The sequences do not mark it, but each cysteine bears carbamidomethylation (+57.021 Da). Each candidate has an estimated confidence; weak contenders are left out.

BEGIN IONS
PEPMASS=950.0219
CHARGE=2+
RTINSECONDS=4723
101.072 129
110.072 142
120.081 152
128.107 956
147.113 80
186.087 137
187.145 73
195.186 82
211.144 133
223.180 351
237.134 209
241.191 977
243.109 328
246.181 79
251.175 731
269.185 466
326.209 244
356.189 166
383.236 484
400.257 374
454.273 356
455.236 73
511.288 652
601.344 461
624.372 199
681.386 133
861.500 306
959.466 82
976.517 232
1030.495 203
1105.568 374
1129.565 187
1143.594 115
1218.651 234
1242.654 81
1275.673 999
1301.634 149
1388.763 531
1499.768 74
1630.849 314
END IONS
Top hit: [+42.0106]-LLGGQLGLEDFIFAHVK
Confidence in the match: 60%
Lower-ranked matches: [+42.0106]-LLGGQIGLEDFIFAHVK 30%
The sequence fits with Ile and with Leu.
Fragment assignments (top candidate):
147.11,y1
246.18,y2
454.27,y4
601.34,y5
861.50,y7
976.52,y8
1105.57,y9
1218.65,y10
1275.67,y11
1388.76,y12
1630.85,y15
269.19,b2
326.21,b3
511.29,b5
624.37,b6
681.39,b7
251.18,b2-H2O
1499.77,b14-NH3
128.11,a1
241.19,a2
186.09,int. GQ
237.13,int. HV
243.11,int. GGQ
455.24,int. FAHV
101.07,Imm-Q
110.07,Imm-H
120.08,Imm-F

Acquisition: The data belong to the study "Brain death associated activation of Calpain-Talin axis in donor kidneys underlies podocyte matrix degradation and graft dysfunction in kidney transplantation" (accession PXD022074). Species sampled: Homo sapiens. Sample details: run type: fraction series; material: kidney cortex biopsy, pooled; fraction: gel slice 16. The proteins underwent trypsin digestion. Instrument = Q Exactive HF.